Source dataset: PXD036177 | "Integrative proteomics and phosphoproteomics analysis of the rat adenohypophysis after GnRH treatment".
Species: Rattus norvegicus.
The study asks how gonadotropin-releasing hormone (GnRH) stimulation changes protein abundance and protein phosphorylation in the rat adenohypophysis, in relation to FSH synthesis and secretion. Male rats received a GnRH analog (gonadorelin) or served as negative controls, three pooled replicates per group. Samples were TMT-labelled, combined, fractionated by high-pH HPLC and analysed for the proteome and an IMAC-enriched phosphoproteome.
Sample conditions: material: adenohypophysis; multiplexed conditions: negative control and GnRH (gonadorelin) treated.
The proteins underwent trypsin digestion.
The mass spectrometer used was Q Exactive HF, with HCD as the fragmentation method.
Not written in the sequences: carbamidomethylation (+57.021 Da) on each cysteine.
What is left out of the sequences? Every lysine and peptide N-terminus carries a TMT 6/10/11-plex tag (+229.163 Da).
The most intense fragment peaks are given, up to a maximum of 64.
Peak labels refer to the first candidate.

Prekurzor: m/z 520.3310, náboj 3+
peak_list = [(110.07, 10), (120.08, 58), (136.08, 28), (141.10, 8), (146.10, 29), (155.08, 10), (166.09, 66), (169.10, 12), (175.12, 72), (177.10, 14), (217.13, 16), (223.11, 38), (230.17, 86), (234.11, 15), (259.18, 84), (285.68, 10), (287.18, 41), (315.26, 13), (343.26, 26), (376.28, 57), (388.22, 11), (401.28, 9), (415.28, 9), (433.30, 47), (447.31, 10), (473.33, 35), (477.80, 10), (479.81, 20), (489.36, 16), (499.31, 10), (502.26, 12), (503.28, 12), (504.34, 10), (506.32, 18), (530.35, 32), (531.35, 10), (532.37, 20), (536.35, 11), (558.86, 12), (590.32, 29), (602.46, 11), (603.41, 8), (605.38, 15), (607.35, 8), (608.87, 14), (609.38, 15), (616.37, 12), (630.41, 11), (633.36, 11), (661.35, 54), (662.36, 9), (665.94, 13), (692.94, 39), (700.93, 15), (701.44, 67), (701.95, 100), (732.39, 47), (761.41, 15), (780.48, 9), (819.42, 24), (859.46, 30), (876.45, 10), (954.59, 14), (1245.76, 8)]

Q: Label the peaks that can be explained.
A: y1 (175.12) | y6 (954.59) | y6²⁺ (477.80) | y8²⁺ (608.87) | b1 (343.26) | b2 (506.32) | b3 (605.38) | b5²⁺ (530.35) | b8²⁺ (692.94) | a1 (315.26) | imm(Y) (136.08) | tag ion (230.17)

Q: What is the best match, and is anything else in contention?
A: IYVPKPLDR
Match probability: 95%

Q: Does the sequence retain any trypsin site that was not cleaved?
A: No missed sites.